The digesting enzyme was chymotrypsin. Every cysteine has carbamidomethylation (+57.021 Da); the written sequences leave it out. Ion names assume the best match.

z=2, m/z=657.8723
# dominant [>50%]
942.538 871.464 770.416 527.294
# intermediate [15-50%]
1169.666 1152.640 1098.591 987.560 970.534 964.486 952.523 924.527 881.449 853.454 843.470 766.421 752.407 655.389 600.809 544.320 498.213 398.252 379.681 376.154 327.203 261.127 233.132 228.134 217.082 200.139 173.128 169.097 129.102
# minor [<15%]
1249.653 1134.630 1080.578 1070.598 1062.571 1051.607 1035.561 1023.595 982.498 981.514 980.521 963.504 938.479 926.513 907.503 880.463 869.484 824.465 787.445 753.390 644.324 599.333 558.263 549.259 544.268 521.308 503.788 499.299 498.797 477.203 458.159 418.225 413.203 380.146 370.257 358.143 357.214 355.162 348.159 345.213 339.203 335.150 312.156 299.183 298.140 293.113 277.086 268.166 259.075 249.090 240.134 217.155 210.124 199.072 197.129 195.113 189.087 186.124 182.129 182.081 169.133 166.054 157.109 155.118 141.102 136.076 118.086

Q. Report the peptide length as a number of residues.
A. Peptide length = 12 residues.

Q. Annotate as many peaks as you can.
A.
118.086,y1 +V
217.155,y2 +V
345.213,y3 +Q
299.183,b3 +RAA
398.252,b4 +V
527.294,b5 +E
655.389,b6 +K
770.416,b7 +D
871.464,b8 +T
970.534,b9 +V
1098.591,b10 +Q
599.333,b11++ +V
327.203,y3-H2O
752.407,b7-H2O
753.390,b7-NH3
853.454,b8-H2O
952.523,b9-H2O
1080.578,b10-H2O
370.257,a4
499.299,a5
843.470,a8
942.538,a9
1070.598,a10
339.203,int VEK-H2O
357.214,int VEK

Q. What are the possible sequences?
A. {"RAAVEKDTVQVV": "99%"}

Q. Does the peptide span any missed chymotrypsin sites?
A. None.

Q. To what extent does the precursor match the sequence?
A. By calculation the m/z is 657.8724, which means an error of -0.2 ppm.

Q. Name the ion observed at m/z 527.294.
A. Ion b5 is the peak at m/z 527.294: the first 5 residues (RAAVE), charge 1+.

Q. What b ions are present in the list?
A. b3, b4, b5, b6, b7, b8, b9, b10 and b11.